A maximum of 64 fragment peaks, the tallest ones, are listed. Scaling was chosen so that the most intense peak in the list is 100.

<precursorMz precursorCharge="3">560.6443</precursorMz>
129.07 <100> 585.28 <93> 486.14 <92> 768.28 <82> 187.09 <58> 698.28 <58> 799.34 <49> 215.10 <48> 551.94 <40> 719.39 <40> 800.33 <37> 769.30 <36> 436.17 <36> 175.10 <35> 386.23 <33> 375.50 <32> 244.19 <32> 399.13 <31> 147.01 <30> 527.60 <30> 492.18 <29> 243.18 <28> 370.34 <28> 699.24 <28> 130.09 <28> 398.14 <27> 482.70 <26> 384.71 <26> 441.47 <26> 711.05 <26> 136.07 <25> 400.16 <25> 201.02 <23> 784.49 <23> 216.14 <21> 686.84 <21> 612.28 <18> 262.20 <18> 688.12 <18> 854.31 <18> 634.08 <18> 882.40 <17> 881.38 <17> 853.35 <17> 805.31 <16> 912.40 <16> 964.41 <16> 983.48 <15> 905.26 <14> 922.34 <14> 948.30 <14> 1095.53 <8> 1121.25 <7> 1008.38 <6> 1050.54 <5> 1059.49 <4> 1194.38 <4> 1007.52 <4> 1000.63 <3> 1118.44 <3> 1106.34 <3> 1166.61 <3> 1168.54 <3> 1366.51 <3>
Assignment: IERPGSQITLVSHSR - confident
Modifications: none
Elemental formula: C71H122N24O23
Calculated mass: 1678.9115 Da
Mass error: -0.2 ppm
Neutral mass: 1678.911 Da
Order taken from the database: I1-E2, R3-Q7, S12-H13
Peak assignments:
129.07 <100>(?) 585.28 <93>(y(5)) 486.14 <92>(y(4)) 768.28 <82>(b(7)) 187.09 <58>(?) 698.28 <58>(y(6)) 799.34 <49>(y(7)) 215.10 <48>(a(2)) 551.94 <40>(?) 719.39 <40>(y(13) 2+) 800.33 <37>(?) 769.30 <36>(b(7) 13C) 436.17 <36>(?) 175.10 <35>(y(1)) 386.23 <33>(?) 375.50 <32>(?) 244.19 <32>(?) 399.13 <31>(y(3) or b(3)) 147.01 <30>(?) 527.60 <30>(?) 492.18 <29>(b(9) 2+) 243.18 <28>(b(2)) 370.34 <28>(?) 699.24 <28>(y(6) 13C) 130.09 <28>(?) 398.14 <27>(?) 482.70 <26>(b(9)-H2O 2+) 384.71 <26>(b(7) 2+) 441.47 <26>(b(8) 2+) 711.05 <26>(?) 136.07 <25>(?) 400.16 <25>(?) 201.02 <23>(?) 784.49 <23>(?) 216.14 <21>(?) 686.84 <21>(?) 612.28 <18>(a(6)) 262.20 <18>(y(2)) 688.12 <18>(?) 854.31 <18>(?) 634.08 <18>(?) 882.40 <17>(?) 881.38 <17>(b(8)) 853.35 <17>(?) 805.31 <16>(?) 912.40 <16>(y(8)) 964.41 <16>(b(9)-H2O) 983.48 <15>(?) 905.26 <14>(?) 922.34 <14>(?) 948.30 <14>(?) 1095.53 <8>(b(10)) 1121.25 <7>(?) 1008.38 <6>(?) 1050.54 <5>(?) 1059.49 <4>(?) 1194.38 <4>(?) 1007.52 <4>(?) 1000.63 <3>(?) 1118.44 <3>(?) 1106.34 <3>(?) 1166.61 <3>(?) 1168.54 <3>(?) 1366.51 <3>(?)

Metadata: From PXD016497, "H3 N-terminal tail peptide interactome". Sample: Xenopus laevis. Sample details: material: egg extract; extract: biotinylated H3.3 N-terminal tail peptide pull-down, streptavidin beads. The protein sample was treated with trypsin for digestion. Instrument: Orbitrap Fusion; fragmentation: HCD. Fragment tolerance: 0.5 m/z.